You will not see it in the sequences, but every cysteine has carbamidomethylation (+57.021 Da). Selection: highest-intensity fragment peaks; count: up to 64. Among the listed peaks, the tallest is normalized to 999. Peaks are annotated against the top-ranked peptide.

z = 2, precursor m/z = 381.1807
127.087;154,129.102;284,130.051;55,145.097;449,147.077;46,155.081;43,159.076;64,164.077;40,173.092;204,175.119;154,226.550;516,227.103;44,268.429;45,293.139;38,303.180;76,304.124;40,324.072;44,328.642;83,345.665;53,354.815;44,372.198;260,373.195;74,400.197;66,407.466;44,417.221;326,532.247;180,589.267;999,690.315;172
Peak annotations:
y5+: 589.267
a2+: 145.097
y3+: 417.221
b2+: 173.092
y4+: 532.247
y6+: 690.315
y1+: 175.119
y2+: 303.180
y3-NH3+: 400.197
internal-TG: 159.076
y6++: 345.665
b2-H2O+: 155.081
Hits:
* ATGDNQR | 0.99
Molecular formula: C28H48N12O13 | Precursor error: +0.6 ppm | Share of listed intensity explained: 61% | Backbone bonds with an ion: 6 of 6 | Precursor neutral mass: 760.347 Da | Order not shown by the fragments: none

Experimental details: Sampled organism(s): Fomitopsis pinicola. The proteins underwent trypsin digestion. The mass spectrometer used for acquisition was Orbitrap Exploris 480.